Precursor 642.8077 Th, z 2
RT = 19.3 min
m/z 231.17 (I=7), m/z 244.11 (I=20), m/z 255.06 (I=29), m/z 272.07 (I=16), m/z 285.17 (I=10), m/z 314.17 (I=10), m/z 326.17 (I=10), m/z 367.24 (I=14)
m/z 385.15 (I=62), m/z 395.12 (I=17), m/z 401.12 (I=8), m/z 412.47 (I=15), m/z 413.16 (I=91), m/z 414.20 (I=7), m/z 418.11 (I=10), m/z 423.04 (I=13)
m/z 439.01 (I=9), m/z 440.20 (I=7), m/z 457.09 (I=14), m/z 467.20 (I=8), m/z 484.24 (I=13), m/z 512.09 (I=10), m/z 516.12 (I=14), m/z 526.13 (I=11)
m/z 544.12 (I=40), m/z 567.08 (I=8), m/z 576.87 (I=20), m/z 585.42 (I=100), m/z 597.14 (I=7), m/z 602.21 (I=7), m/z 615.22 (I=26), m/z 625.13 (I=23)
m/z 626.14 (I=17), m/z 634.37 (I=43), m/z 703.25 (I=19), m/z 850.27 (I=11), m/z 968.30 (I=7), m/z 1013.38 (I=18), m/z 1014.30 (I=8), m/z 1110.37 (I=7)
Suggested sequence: DRYFTQNANR (99%)
Modifications: none
Calculated monoisotopic mass: 1283.6007 Da
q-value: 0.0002
Precursor neutral mass: 1283.601 Da
Ion assignments:
244.11 a2
255.06 b2-NH3
272.07 b2
418.11 b3-NH3
457.09 y4-NH3
585.42 y9++
602.21 y5
703.25 y6
850.27 y7
968.30 a8
1013.38 y8
1014.30 y8 13C
1110.37 b9

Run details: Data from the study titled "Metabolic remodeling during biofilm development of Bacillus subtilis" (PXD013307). The sample derives from Bacillus subtilis subsp. subtilis NCIB 3610 = ATCC 6051 = DSM 10. The sample: strain: NCIB 3610; material: pellicle biofilm cells; time: 32 h. The digesting enzyme was trypsin. The technique used to fragment the peptides was HCD. Fragment m/z values are accurate only to about 0.5.